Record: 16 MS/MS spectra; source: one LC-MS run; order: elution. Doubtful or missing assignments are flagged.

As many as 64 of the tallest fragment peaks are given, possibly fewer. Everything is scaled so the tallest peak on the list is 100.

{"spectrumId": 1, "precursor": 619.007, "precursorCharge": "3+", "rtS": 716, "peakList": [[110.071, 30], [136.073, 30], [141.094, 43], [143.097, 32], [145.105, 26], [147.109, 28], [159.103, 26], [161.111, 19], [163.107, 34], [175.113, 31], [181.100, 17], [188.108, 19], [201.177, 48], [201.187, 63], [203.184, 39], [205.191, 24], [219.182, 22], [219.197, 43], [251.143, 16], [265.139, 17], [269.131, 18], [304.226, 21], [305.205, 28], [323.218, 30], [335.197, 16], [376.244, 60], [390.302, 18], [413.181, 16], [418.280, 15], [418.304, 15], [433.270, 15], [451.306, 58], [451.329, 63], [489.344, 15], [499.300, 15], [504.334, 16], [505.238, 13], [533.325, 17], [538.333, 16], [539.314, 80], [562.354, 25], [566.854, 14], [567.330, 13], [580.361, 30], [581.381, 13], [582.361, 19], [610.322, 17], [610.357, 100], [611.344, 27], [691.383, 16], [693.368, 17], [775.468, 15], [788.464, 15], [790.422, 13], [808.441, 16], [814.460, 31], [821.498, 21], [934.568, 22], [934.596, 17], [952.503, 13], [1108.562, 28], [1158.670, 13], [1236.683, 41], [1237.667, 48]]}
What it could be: {"(itraq8)-AYAPTSGSSFEK(itraq8) isolated at M+2": "secure, 99%"}
Ion assignments:
610.36  b3
539.31  b2
376.24  b1
814.46  y4
136.07  imm. Y
580.36  y2
1108.56  b9-18
562.35  y2-18
582.36  a3
808.44  b5
952.50  b7

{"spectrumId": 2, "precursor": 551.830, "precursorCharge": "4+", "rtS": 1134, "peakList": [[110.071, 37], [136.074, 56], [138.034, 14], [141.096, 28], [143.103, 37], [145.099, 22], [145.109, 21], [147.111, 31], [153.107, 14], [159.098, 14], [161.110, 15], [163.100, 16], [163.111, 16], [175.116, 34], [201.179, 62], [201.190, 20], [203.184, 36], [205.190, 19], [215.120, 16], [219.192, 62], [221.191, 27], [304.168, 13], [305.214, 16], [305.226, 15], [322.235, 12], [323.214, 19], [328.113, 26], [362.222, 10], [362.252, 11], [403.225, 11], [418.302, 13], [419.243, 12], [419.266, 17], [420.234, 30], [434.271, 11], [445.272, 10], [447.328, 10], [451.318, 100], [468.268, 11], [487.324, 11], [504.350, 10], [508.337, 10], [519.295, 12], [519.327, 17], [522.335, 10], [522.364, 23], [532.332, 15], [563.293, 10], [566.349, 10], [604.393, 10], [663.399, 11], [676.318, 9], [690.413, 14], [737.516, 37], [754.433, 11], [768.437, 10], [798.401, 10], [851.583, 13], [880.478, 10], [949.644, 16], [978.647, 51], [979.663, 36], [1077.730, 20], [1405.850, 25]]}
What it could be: {"(itraq8)-K(itraq8)LQVPDDEFAK(itraq8) isolated at M+2": "secure, 99%"}
Ion assignments:
451.32  y1
978.65  b3
737.52  b1
522.36  y2
1077.73  b4
305.21  whole tag
504.35  y2-18
563.29  y7(2+)

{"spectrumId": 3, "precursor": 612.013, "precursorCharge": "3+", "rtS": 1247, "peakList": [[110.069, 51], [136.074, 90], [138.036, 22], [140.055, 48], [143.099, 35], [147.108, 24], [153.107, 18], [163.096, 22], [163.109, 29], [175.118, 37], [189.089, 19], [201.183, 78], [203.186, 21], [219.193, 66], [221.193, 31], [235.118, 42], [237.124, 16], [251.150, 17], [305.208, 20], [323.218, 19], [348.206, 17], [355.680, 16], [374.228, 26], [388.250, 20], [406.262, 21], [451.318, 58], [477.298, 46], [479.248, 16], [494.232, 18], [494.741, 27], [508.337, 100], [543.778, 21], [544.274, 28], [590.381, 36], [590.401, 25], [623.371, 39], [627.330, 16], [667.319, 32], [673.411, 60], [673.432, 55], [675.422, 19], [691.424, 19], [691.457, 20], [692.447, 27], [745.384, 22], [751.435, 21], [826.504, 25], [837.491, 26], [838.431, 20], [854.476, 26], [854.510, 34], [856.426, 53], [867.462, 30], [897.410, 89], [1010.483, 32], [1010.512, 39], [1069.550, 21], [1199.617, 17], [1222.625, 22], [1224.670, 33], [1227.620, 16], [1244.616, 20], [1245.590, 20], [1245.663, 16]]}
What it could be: {"(itraq8)-TALTYIDQDGK(itraq8) isolated at M+1": "secure, 99%"}
Ion assignments:
508.34  y2
136.07  imm. Y
673.41  b4-18
451.32  y1
477.30  b2
623.37  y3
590.38  b3
854.48  b5
406.26  b1
751.44  y4
691.42  b4

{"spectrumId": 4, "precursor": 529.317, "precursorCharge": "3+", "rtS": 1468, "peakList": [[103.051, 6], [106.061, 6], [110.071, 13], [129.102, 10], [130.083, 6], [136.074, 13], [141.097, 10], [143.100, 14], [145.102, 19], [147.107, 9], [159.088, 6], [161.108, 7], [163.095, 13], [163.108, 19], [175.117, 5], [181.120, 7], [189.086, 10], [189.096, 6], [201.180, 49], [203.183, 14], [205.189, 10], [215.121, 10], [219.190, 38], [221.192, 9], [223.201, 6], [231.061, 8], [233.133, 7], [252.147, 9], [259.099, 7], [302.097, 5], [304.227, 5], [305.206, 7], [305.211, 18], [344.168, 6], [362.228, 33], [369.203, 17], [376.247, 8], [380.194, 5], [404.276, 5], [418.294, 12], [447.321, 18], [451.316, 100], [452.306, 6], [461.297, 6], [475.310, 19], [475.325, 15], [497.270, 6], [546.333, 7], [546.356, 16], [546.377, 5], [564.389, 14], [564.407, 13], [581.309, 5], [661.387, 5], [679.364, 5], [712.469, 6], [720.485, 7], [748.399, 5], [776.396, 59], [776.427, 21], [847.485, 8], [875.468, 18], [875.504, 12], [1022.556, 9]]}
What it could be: {"(itraq8)-GLAN(deam)DVFIK(itraq8)": "secure, 98%"}
Ion assignments:
451.32  y1
776.40  b5
362.23  b1
875.47  b6
447.32  a2
305.21  whole tag
546.36  b3
475.33  b2
564.41  y2
1022.56  b7
847.49  a6
661.39  b4
302.10  AN(deam)D internal

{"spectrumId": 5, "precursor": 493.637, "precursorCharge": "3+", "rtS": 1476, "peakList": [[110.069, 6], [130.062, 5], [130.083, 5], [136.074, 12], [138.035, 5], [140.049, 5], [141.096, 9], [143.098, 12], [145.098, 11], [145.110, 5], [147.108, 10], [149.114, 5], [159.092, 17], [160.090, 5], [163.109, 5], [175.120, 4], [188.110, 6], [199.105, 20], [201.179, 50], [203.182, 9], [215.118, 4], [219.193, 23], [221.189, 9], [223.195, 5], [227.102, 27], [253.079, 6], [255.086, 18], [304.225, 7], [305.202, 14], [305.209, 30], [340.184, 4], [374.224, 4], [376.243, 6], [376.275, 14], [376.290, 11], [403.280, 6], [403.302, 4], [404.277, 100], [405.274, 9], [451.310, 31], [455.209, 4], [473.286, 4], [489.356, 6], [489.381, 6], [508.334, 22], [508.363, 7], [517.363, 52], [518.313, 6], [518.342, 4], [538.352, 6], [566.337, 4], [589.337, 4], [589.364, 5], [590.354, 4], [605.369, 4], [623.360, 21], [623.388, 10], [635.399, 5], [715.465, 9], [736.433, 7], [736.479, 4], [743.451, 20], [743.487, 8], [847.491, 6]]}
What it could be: {"(itraq8)-VLPELN(deam)GK(itraq8)": "secure, 99%"}
Ion assignments:
404.28  b1
517.36  b2
451.31  y1
305.21  whole tag
508.33  y2
623.36  y3
743.45  b4
340.18  LPE internal
455.21  PELN(deam) internal

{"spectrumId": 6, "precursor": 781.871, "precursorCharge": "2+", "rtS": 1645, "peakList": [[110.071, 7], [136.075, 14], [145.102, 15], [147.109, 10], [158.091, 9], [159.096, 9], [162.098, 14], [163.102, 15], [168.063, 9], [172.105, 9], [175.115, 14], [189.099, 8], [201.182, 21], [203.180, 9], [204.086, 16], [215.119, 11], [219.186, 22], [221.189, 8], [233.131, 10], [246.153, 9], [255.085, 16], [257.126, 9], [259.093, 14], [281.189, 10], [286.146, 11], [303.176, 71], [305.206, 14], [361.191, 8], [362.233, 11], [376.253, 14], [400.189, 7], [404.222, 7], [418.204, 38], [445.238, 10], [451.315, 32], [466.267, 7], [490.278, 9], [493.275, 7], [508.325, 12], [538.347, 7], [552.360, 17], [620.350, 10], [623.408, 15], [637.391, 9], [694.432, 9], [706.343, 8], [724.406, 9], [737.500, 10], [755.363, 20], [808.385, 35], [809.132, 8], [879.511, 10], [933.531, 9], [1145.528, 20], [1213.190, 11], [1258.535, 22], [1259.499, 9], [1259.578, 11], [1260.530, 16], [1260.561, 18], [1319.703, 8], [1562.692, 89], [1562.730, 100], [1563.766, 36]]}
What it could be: {"(itraq8)-GMFDGAFDN(deam)AGR": "uncertain, 60%"}
Ion assignments:
1562.73  precursor
303.18  y3
418.20  y4
1145.53  b8
755.36  b4
1260.56  b9
286.15  y3-17
362.23  b1
158.09  y1-17
493.28  b2

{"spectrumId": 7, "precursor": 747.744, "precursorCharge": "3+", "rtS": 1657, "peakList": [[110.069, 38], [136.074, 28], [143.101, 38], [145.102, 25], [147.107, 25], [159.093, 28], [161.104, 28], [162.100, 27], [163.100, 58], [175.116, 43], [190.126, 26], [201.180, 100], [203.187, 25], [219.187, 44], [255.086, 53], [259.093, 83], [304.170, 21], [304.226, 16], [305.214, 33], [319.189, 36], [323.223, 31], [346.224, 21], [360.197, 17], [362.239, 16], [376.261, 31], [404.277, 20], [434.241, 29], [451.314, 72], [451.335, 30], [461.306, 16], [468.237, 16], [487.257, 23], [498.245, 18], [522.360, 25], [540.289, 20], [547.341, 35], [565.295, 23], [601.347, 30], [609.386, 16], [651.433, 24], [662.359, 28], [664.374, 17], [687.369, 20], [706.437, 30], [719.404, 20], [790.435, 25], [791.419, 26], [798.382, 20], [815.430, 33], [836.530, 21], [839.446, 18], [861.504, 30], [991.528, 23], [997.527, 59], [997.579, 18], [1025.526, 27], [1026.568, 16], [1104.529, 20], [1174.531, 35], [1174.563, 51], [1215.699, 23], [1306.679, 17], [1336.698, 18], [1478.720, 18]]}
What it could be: {"(itraq8)-EIN(deam)QSSVDQVANSLK(itraq8)": "uncertain, 40%"}
Ion assignments:
451.31  y1
547.34  b2
305.21  whole tag
662.36  b3
790.44  b4
651.43  y3
836.53  y5
839.45  y13-17(2+)

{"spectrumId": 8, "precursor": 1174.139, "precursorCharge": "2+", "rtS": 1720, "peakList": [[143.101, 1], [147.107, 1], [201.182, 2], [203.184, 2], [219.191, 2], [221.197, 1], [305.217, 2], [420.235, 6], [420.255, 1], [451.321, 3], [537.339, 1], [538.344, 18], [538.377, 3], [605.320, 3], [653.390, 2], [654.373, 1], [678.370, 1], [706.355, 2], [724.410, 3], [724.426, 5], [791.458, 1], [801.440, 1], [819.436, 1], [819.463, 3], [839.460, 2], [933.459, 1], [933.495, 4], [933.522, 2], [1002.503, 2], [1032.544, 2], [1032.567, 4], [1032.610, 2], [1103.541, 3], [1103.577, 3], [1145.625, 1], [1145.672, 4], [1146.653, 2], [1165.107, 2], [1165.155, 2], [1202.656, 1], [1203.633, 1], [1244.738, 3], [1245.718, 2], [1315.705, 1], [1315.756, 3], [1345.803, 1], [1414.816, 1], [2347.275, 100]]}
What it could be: {"(itraq8)-N(deam)GQTLNVLVTYDAN(deam)SK(itraq8)": "secure, 99%"}
Ion assignments:
2347.28  precursor
538.34  y2
420.24  b1
1032.57  b7
933.50  b6
451.32  y1
1103.54  y7
724.41  y4
605.32  b3
1244.74  b9
819.46  b5
653.39  y3
1165.11  precursor-18(2+)
706.36  b4
1002.50  y6
678.37  a4
1145.63  b8
1315.71  y9
791.46  a5
801.44  b5-18

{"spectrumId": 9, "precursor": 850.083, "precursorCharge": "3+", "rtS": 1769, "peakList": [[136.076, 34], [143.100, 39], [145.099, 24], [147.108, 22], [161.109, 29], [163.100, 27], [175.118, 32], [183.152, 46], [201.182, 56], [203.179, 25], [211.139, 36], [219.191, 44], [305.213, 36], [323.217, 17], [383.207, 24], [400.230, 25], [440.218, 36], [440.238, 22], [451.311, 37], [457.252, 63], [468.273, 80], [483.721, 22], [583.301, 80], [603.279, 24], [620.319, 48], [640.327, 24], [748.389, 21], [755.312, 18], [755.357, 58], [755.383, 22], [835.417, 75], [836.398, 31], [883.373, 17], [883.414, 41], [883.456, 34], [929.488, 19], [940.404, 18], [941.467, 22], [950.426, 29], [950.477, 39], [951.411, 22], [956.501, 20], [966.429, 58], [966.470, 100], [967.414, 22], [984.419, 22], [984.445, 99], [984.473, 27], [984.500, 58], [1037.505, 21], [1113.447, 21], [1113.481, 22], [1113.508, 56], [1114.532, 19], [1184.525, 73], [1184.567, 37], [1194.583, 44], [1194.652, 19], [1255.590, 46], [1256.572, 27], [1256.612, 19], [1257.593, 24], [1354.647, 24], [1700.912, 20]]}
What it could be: {"(itraq8)-YN(deam)GN(deam)QTPLVAAYDSQYGPQR": "secure, 98%"}
Ion assignments:
984.45  b6
468.27  b1
583.30  b2
835.42  y7
1184.53  y10
457.25  y4
966.43  b6-18
755.36  b4
1113.51  y9
620.32  y5
1255.59  y11
1194.58  b8
883.41  b5
440.22  y4-17
305.21  whole tag
136.08  imm. Y
175.12  y1
950.43  y8
400.23  y3
640.33  b3
383.21  y3-17
603.28  y5-17
1354.65  y12
967.41  b6-17
748.39  y6

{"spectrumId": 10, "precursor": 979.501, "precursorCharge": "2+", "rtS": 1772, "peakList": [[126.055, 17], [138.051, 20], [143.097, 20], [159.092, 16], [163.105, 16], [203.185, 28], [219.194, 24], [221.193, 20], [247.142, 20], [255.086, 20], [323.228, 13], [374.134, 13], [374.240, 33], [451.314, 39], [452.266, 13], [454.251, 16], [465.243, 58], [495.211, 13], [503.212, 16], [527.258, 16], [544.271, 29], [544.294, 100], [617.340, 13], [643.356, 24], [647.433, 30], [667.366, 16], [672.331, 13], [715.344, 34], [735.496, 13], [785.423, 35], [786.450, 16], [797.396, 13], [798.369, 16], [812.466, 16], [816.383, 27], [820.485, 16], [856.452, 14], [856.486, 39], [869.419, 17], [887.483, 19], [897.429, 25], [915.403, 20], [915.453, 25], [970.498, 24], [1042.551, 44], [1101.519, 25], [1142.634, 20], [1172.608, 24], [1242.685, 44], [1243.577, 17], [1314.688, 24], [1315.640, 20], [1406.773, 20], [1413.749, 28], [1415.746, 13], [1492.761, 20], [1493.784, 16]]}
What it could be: {"(itraq8)-C(cam)SYTVWAAAVPTGGGR isolated at M+1": "secure, 99%"}
Ion assignments:
544.29  y6
465.24  b1
1042.55  y11
785.42  y9
715.34  b3
816.38  b4
897.43  b5-18
1101.52  b6
915.45  b5
970.50  precursor-17(2+)
643.36  y7
1492.76  y15
159.09  imm. W
527.26  y6-17
798.37  b4-18
856.45  y10

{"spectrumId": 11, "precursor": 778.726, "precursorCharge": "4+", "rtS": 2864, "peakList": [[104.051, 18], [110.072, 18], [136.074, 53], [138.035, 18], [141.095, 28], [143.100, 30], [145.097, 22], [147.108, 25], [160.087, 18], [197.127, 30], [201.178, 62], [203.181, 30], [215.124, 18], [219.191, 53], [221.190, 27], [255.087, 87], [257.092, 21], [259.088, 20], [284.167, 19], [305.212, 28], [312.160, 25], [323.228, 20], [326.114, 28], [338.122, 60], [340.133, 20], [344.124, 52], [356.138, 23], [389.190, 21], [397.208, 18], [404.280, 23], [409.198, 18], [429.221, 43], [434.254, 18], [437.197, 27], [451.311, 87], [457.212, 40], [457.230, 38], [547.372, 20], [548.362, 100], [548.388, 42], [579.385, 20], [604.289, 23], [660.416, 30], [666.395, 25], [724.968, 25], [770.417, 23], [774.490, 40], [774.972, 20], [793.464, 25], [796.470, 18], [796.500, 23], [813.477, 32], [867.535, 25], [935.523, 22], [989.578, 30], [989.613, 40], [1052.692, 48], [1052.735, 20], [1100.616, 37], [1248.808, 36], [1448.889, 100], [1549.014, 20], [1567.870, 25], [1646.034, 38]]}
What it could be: {"(itraq8)-K(itraq8)TTIPVAEVVYGALAPVDVQK(itraq8) isolated at M+1": "favoured, 80%"}
Ion assignments:
1448.89  b8
451.31  y1
136.07  imm. Y
1052.69  b4
774.49  b9(2+)
1248.81  b6
660.42  b7(2+)
989.58  y6
305.21  whole tag
793.46  y4
579.39  y2
397.21  PVAE internal

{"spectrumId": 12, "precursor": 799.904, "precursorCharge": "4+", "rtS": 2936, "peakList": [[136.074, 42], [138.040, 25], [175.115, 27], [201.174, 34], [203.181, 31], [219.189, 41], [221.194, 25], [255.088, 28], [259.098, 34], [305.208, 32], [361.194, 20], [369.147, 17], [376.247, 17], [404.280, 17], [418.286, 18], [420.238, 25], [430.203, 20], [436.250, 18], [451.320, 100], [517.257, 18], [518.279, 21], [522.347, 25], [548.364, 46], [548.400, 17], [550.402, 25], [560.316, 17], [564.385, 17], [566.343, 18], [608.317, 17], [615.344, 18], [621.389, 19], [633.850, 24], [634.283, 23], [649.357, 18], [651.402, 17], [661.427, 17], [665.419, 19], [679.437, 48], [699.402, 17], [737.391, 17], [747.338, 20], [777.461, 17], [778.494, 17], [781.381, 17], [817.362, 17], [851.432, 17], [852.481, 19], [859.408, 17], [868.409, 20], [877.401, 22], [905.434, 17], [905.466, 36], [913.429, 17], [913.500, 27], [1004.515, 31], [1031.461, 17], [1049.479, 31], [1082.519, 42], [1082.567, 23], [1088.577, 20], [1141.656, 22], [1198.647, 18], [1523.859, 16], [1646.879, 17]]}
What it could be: {"(itraq8)-N(deam)GPDTSGDVDANLSLMYTN(deam)FVEVK(itraq8)": "uncertain, 50%", "(itraq8)-N(deam)GPDTSGDVDANLSLMYTNFVEVK(itraq8) isolated at M+1": "outside chance, 30%", "(itraq8)-N(deam)GPDTSGDVDAN(deam)LSLMYTNFVEVK(itraq8)": "outside chance, 5%"}
Ion assignments, taking the likeliest candidate:
451.32  y1
679.44  y3
136.07  imm. Y
1049.48  b8
420.24  b1
1141.66  y7
661.43  y3-18
778.49  y4
1031.46  b8-18
859.41  b6-18

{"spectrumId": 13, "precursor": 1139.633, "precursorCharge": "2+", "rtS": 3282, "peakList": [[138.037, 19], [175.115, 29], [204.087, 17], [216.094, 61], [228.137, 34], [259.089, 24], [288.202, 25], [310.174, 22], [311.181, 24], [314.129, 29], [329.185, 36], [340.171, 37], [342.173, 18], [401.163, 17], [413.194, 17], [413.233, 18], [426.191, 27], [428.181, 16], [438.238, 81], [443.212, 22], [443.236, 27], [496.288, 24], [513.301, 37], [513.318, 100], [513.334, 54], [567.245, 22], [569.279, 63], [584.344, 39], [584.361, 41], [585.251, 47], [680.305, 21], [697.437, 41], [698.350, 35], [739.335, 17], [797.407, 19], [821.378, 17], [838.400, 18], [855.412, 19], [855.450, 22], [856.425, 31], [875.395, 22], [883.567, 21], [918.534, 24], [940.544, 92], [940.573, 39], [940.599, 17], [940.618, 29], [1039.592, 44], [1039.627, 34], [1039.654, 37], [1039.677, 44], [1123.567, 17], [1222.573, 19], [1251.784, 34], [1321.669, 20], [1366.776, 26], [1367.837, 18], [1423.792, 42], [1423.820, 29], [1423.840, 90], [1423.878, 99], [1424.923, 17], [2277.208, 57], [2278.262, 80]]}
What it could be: {"TNLNPSEVGDIVVGSVLAPGALR": "probable, 90%"}
Ion assignments:
513.32  y5
940.54  y10
216.09  b2
585.25  PSEVGD internal
697.44  y7
584.34  y6
329.19  b3
1039.63  y11
1251.78  y13
1423.82  y15
426.19  b4-17
288.20  y2
496.29  y5-17
1321.67  b13-17
1222.57  b12-17
855.41  b8
342.17  NLN internal
838.40  b8-17
401.16  EVGD internal
739.34  b7-17

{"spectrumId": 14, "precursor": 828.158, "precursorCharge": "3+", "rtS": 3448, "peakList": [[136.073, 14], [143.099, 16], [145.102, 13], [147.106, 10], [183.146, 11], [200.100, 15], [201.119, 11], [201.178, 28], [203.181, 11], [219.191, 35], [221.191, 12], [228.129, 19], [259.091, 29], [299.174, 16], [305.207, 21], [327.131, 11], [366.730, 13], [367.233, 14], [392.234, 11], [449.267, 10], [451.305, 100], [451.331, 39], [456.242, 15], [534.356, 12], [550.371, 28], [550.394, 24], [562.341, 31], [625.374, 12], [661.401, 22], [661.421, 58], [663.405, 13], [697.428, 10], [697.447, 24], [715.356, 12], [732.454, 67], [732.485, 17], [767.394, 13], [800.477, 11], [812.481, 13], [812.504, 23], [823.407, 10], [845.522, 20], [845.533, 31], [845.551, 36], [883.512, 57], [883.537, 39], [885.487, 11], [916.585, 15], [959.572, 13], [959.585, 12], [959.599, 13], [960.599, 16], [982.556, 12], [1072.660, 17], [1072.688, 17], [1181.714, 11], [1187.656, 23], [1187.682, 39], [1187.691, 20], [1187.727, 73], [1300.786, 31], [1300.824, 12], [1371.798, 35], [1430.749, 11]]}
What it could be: {"(itraq8)-SGLVALNLDIAQVADFVK(itraq8) isolated at M+1": "probable, 95%"}
Ion assignments:
732.45  b5
661.42  b4
883.51  y5
1371.80  b11
845.53  b6
562.34  b3
1300.79  b10
550.39  y2
697.45  y3
1187.69  b9
1072.66  b8
456.24  LNLD internal
812.48  y4
534.36  a3
959.59  b7
449.27  b2

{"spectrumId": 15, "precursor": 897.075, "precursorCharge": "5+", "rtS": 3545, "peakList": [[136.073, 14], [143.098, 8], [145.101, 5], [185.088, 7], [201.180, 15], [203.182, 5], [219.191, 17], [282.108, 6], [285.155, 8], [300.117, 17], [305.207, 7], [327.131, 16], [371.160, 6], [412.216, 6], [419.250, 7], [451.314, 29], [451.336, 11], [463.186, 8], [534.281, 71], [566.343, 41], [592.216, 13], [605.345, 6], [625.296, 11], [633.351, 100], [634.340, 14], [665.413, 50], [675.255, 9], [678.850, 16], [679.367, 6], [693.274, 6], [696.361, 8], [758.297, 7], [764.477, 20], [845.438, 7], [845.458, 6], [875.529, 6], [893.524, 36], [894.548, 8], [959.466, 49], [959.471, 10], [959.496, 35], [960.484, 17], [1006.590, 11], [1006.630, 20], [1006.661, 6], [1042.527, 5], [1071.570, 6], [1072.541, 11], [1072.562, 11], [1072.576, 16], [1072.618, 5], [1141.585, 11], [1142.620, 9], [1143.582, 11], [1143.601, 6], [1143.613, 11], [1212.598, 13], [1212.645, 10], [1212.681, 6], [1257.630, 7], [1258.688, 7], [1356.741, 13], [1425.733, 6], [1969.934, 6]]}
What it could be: {"(itraq8)-NDVPDGGLANVAATVMNLHGFVAPSDYETTLIEVVDK(itraq8) isolated at M+1": "favoured, 80%", "(itraq8)-NDVPDGGLANVAATVMN(deam)LHGFVAPSDYETTLIEVVDK(itraq8)": "outside chance, 10%"}
Ion assignments, taking the likeliest candidate:
633.35  b3
534.28  b2
665.41  y3
566.34  y2
893.52  y5
451.31  y1
764.48  y4
300.12  PSD internal
327.13  PDGG internal
136.07  imm. Y
1006.59  y6
1072.56  b8
959.47  b7
1212.65  y19(2+)
285.16  ANV internal
845.44  b5
419.25  b1
1257.63  b10
605.35  a3
282.11  PSD-18 internal
1143.60  b9
693.27  PSDYET internal

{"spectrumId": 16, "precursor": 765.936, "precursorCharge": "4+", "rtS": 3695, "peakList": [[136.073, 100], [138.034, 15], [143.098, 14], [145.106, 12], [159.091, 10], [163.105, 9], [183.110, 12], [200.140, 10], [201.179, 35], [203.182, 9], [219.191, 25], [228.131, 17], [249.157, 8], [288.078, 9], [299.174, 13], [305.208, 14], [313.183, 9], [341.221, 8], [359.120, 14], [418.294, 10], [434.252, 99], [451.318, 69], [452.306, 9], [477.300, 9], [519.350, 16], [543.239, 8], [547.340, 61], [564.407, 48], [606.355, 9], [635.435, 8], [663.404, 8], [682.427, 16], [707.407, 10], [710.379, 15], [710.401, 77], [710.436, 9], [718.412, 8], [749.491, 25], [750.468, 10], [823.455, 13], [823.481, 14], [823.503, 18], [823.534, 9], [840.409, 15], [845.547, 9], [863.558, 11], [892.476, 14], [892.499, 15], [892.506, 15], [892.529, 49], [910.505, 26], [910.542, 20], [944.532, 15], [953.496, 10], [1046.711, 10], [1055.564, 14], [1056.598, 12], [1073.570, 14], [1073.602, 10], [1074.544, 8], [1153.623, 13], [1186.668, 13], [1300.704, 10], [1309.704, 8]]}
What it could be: {"(itraq8)-EIYLSYLNLEDDGAIAIINALK(itraq8) isolated at M+1": "favoured, 70%", "(itraq8)-EIYLSYLNLEDDGAIAIIN(deam)ALK(itraq8)": "outside chance, 30%"}
Ion assignments, taking the likeliest candidate:
136.07  imm. Y
434.25  b1
710.40  b3
451.32  y1
547.34  b2
564.41  y2
910.51  b5
749.49  y4
228.13  LN internal
519.35  a2
892.51  b5-18
1055.56  b6-18
359.12  DDGA internal
823.48  b4
1073.57  b6
1186.67  b7
200.14  LN-28 internal
1300.70  b8
845.55  y5-17
635.44  y3

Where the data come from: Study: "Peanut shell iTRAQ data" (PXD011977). Species sampled: Arachis hypogaea. Conditions of this sample: run type: fraction series; material: shell; extract: high-pH reversed-phase peptide fraction; itraq channels: mixed treatment conditions. Proteins were proteolysed with trypsin. The peptides were measured on TripleTOF 5600.